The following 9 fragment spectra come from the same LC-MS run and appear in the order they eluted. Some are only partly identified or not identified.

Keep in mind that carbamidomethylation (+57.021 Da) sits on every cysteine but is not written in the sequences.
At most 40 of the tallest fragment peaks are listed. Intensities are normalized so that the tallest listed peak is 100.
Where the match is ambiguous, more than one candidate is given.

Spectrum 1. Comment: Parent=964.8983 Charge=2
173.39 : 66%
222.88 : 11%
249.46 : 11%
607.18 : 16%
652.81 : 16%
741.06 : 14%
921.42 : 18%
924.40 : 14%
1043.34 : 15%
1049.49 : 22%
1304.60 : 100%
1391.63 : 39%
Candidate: M(ox)TCESPGTGATNCGAGVSR 60%; or something unlisted 40%
Observed mass: 1927.782 Da
Peak labels:
607.18,b(5)-H2O
652.81,y(14)++
921.42,y(9)
1049.49,y(11)
1304.60,y(14)
1391.63,y(15)

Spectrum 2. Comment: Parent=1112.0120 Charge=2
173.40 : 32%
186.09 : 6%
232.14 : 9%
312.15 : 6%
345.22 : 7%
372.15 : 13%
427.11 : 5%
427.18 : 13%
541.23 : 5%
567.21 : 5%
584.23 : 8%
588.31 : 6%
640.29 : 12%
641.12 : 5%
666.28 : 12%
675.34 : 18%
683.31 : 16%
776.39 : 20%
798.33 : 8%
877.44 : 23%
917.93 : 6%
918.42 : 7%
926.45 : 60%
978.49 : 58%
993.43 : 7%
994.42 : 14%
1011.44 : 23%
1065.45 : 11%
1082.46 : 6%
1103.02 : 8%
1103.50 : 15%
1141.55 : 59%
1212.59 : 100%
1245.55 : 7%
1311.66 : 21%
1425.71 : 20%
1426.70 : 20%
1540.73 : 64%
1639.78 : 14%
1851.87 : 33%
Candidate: ADANPDVN(deam)NVAYTTTSNQ(deam)LGR 65%; or ADANPDVN(deam)NVAYTTTSN(deam)QLGR 30%
Localization is not certain.
Observed mass: 2222.009 Da
Peak labels, assuming the first:
186.09,int AN
232.14,y(2)
312.15,int PDV
345.22,y(3)
372.15,b(4)
427.18,int PDVN(deam)
541.23,int PDVN(deam)N
567.21,b(6)-NH3
584.23,b(6)
588.31,y(5)
640.29,int PDVN(deam)NV
666.28,b(7)-NH3
675.34,y(6)
683.31,b(7)
776.39,y(7)
798.33,b(8)
877.44,y(8)
917.93,y(17)-NH3++
926.45,y(17)++
978.49,y(9)
993.43,b(10)-H2O
994.42,b(10)-NH3
1011.44,b(10)
1065.45,b(11)-NH3
1082.46,b(11)
1103.50,p-NH3++
1141.55,y(10)
1212.59,y(11)
1245.55,b(12)
1311.66,y(12)
1425.71,y(13)
1540.73,y(14)
1639.78,y(15)
1851.87,y(17)

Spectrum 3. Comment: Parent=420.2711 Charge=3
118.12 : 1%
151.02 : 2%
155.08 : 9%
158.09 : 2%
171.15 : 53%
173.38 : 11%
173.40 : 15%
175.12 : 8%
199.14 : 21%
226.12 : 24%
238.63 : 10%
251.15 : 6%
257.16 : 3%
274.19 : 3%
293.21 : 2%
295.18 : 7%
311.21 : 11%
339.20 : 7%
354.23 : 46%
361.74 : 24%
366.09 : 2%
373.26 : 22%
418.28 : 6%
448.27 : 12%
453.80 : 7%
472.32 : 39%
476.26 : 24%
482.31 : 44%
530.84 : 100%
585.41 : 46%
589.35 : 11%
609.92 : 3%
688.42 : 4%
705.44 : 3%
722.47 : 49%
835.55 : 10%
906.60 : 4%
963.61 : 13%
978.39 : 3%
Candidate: VVPGALHLVVVR 99%
Matched intensity: 88%
Observed mass: 1257.791 Da
Specificity: one end was not made by the enzyme
Peak labels:
155.08,int PG
158.09,y(1)-NH3
171.15,a(2)
175.12,y(1)
199.14,b(2)
226.12,int PGA
251.15,int LH
257.16,y(2)-NH3
274.19,y(2)
293.21,y(5)++
339.20,int PGAL
354.23,y(10)+++
361.74,y(6)++
373.26,y(3)
418.28,y(7)++
453.80,y(8)++
472.32,y(4)
476.26,int PGALH
482.31,y(9)++
530.84,y(10)++
585.41,y(5)
589.35,int PGALHL
705.44,y(6)-NH3
722.47,y(6)
835.55,y(7)
906.60,y(8)
963.61,y(9)

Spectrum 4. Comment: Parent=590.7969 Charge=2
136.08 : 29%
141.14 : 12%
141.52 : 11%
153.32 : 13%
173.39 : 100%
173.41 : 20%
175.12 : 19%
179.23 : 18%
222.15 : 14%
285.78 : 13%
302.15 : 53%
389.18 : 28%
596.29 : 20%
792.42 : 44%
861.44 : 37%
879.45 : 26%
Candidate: TSGGRHPVSPW 80%; or something unlisted 20%
Observed mass: 1179.579 Da
Peak labels:
302.15,y(2)
389.18,y(3)
596.29,b(6)
792.42,b(8)
861.44,b(9)-H2O
879.45,b(9)

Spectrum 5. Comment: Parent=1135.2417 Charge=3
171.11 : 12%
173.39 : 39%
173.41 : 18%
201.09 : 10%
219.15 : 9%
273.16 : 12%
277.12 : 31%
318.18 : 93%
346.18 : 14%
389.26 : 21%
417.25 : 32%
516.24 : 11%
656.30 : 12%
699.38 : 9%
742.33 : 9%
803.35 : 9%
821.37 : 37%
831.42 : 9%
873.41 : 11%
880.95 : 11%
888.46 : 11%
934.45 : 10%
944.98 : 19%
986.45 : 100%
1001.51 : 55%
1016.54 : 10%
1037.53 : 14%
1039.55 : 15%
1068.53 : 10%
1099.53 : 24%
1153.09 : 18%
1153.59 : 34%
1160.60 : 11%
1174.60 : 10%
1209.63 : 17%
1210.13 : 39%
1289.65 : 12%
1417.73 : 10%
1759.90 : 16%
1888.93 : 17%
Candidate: AVFVPNASYSGPVKPSLSQFVELPFTSTSAEF 90%
Matched intensity: 56%
Observed mass: 3402.703 Da
Specificity: one end was not made by the enzyme
Peak labels:
171.11,b(2)
201.09,int AE
277.12,y(2)-H2O
318.18,b(3)
346.18,int PFT
389.26,a(4)
417.25,b(4)
699.38,b(7)
742.33,y(7)
986.45,y(9)
1099.53,y(10)
1153.09,b(22)++
1153.59,b(22)++ iso1
1209.63,b(23)++
1210.13,b(23)++ iso1
1289.65,b(13)
1417.73,b(14)

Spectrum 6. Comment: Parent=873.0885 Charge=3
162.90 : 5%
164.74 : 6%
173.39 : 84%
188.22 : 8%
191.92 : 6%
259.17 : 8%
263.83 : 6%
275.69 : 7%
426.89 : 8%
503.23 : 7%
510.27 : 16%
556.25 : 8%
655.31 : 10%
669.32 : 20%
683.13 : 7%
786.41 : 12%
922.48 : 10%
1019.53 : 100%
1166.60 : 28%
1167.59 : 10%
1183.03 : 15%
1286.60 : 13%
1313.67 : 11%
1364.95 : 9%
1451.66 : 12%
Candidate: GGAMSVIAVAGN(deam)GSMFFPGPIVYMDK 90%
Matched intensity: 50%
Observed mass: 2616.244 Da
Peak labels:
503.23,b(6)
510.27,y(9)++
556.25,y(4)
655.31,y(5)
922.48,y(8)
1019.53,y(9)
1166.60,y(10)
1286.60,b(15)-H2O
1313.67,y(11)
1451.66,b(16)

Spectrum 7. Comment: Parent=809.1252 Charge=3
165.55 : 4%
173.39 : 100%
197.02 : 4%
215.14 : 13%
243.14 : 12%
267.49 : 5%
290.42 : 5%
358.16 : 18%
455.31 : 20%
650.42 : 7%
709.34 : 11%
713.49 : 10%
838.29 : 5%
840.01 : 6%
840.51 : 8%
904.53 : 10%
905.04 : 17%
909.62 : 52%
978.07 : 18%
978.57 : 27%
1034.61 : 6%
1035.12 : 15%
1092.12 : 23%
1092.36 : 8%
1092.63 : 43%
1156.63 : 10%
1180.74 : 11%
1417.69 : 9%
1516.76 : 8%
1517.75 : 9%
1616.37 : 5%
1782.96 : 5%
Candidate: LEDLFEQIQ(deam)KGDVPVLNIILK 50%; or LEDLFEQ(deam)IQKGDVPVLNIILK 45%
Localization is not certain.
Observed mass: 2424.354 Da
Peak labels, assuming the first:
215.14,a(2)
243.14,b(2)
358.16,b(3)
455.31,y(8)++
650.42,int PVLNII
709.34,b(12)++
713.49,y(6)
840.01,y(15)++
840.51,y(15)++ iso1
904.53,y(16)++
905.04,y(16)++ iso1
909.62,y(8)
978.07,y(17)++
978.57,y(17)++ iso1
1034.61,y(18)++
1035.12,y(18)++ iso1
1092.12,y(19)++
1092.63,y(19)++ iso1
1156.63,y(20)++
1180.74,y(11)
1417.69,b(12)
1516.76,b(13)
1517.75,b(13) iso1

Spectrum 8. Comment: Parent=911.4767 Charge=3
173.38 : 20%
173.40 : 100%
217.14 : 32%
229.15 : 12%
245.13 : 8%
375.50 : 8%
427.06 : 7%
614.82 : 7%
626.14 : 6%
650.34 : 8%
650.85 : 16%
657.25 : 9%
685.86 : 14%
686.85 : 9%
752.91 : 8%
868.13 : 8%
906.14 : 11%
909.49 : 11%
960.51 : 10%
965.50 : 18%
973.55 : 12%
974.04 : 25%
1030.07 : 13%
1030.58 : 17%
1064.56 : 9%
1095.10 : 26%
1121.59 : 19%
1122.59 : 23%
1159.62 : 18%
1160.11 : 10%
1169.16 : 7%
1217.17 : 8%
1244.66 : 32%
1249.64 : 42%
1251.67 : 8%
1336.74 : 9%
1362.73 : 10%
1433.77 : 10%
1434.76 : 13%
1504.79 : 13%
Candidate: MLGNQEIQ(deam)SLIAAIGAGVGEEFDIKK 70%; or MLGN(deam)QEIQSLIAAIGAGVGEEFDIKK 10%; or MLGNQ(deam)EIQSLIAAIGAGVGEEFDIKK 5%; or something unlisted 15%
Localization is not certain.
Observed mass: 2731.408 Da
Peak labels, assuming the first:
217.14,a(2)
245.13,b(2)
752.91,y(15)++
909.49,y(18)++
965.50,y(8)
974.04,y(19)++
1030.58,y(20)++
1064.56,y(9)
1095.10,y(21)++
1121.59,y(10)
1122.59,y(10) iso1
1244.66,y(24)++
1249.64,y(12)
1362.73,y(13)
1433.77,y(14)
1504.79,y(15)

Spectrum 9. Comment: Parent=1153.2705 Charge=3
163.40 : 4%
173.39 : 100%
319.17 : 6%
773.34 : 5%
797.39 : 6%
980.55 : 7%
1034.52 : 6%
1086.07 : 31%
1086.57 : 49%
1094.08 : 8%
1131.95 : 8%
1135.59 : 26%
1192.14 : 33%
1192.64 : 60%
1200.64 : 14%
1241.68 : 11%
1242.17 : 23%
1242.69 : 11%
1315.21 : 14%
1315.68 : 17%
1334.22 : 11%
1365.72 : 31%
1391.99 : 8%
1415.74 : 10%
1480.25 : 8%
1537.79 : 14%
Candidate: LSIADEVTM(ox)VIVPDLVTAATRPDGTIDLAMWK 60%; or something unlisted 40%
Observed mass: 3456.790 Da
Peak labels:
1034.52,y(9)
1086.07,y(20)++
1086.57,y(30)+++
1135.59,y(21)++
1192.14,y(22)++
1192.64,y(22)++ iso1
1241.68,y(23)++
1315.21,y(24)++
1365.72,y(25)++

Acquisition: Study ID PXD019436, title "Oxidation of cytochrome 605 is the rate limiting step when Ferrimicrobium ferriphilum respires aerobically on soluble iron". In terms of species, the sample is from Ferrimicrobium acidiphilum DSM 19497. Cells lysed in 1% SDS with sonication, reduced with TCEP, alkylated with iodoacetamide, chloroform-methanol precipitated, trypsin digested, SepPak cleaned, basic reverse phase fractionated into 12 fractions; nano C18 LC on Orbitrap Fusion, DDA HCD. The proteins were cleaved with trypsin. The spectra come from Orbitrap Fusion, and fragmentation was by HCD.